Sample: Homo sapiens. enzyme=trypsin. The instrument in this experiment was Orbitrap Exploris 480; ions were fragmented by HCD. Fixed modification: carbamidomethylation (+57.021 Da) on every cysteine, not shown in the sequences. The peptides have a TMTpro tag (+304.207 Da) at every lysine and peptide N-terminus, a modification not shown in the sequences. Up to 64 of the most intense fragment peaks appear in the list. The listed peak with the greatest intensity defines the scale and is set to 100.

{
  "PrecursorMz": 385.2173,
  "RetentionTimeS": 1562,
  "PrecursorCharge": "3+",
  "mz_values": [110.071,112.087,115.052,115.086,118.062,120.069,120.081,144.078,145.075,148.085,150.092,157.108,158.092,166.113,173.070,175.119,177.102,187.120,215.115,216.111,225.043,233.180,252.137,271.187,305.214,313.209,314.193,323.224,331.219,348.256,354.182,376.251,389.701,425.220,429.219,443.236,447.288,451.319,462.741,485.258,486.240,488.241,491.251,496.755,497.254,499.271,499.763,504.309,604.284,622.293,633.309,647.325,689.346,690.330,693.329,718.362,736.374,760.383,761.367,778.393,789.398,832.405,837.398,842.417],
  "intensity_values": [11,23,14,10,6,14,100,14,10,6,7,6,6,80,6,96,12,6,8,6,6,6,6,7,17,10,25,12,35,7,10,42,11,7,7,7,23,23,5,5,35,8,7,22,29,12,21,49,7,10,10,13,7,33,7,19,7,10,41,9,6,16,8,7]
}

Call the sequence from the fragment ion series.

Precursor m/z 385.2173 at 3+ works out to 1152.630 Da neutral mass.

Here is the y series, read from the C-terminus and starting from water plus a proton (19.018):
y1 175.119: +156.101 = R
y2 331.219: +156.100 = R
y? 778.393: +447.174 = an unresolved gap
Step from the final y ion to the whole peptide (MH+): 375.24 = A with the terminal +304.21

The b series goes from the N-terminus, and its starting value is a proton (1.007):
b1 376.251: +375.244 = A with the terminal +304.21
b2 447.288: +71.037 = A
b3 504.309: +57.021 = G

From b 504.309, y 331.219 and the neutral mass: 319.12 = an unresolved gap

Result: AAG{319.12}RR, incomplete where a mass is shown.

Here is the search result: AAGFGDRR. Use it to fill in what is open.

Gap 319.12 -> FGD (319.117)
Calculated mass 1152.632 Da; observed 1152.630 Da.

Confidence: very high
Marked peaks: 120.081 [immonium F] | 175.119 [y1+] | 166.113 [y2++] | 504.309 [b3+] | 376.251 [b1+] | 761.367 [y7-NH3+] | 331.219 [y2+] | 486.240 [y4-NH3+] | 690.330 [y6-NH3+] | 314.193 [y2-NH3+] | 112.087 [immonium R-NH3] | 447.288 [b2+] | 305.214 [whole tag] | 389.701 [y7++] | 760.383 [y7-H2O+] | 633.309 [y5-NH3+] | 354.182 [y6++] | 313.209 [y2-H2O+] | 778.393 [y7+] | 215.115 [y3-NH3++] | 689.346 [y6-H2O+] | 348.256 [a1+] | 429.219 [y3-NH3+] | 157.108 [y1-H2O+] | 158.092 [y1-NH3+] | 252.137 [y4++] | 485.258 [y4-H2O+]